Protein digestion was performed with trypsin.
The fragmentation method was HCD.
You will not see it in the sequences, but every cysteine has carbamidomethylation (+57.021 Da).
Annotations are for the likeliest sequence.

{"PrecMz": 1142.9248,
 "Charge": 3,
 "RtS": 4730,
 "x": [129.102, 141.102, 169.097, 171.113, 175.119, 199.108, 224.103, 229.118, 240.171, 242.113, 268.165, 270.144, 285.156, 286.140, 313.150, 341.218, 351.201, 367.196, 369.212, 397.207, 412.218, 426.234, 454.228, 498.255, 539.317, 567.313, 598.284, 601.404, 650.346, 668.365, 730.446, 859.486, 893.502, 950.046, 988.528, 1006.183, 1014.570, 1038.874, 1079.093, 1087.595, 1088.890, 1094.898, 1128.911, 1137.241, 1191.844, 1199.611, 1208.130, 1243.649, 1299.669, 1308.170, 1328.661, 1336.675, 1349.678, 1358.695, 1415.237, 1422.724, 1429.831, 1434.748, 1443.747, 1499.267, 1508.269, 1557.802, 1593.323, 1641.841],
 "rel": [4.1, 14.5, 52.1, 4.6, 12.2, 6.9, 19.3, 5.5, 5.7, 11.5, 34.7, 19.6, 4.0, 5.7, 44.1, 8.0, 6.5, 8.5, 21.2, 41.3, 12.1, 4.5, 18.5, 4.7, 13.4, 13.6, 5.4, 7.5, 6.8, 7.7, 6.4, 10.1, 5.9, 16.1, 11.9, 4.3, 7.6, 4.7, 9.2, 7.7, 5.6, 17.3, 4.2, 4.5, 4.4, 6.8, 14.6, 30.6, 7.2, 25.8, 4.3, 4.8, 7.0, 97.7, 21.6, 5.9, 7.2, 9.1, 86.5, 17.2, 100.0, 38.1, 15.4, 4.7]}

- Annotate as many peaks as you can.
  y1 +R at 175.119 | y5 at 601.404 | y6 +E at 730.446 | y7 +E at 859.486 | y8 +E at 988.528 | y9 +V at 1087.595 | y12 +LTK at 1429.831 | y15^2+ +RAE at 893.502 | y16^2+ +L at 950.046 | y17^2+ +E at 1014.570 | y18^2+ +E at 1079.093 | y20^2+ +EE at 1208.130 | y21^2+ +A at 1243.649 | y22^2+ +E at 1308.170 | y23^2+ +T at 1358.695 | y24^2+ +L at 1415.237 | y25^2+ +G at 1443.747 | y26^2+ +E at 1508.269 | y27^2+ +V at 1557.802 | y27^3+ at 1038.874 | y28^2+ +A at 1593.323 | y29^2+ +P at 1641.841 | y29^3+ at 1094.898 | b2 +(carb)-TP at 242.113 | b3 +A at 313.150 | b4 +V at 412.218 | b6 +EG at 598.284 | y20-NH3^2+ at 1199.611 | y22-NH3^2+ at 1299.669 | y23-H2O^2+ at 1349.678 | y25-H2O^2+ at 1434.748 | y26-H2O^2+ at 1499.267 | b2-H2O at 224.103 | a3 at 285.156 | p-NH3^3+ at 1137.241 | int. PA-CO at 141.102 | int. PA at 169.097 | int. AV at 171.113 | int. VE at 229.118 | int. PAV at 268.165 | int. VEG at 286.140 | int. PAVE at 397.207 | int. PAVEG at 454.228 | int. PAVEGL at 567.313

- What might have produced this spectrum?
  (carb)-TPAVEGLTEAEEEELRAELTKVEEEIVTLR
Confidence: 0.99
Other candidates: none found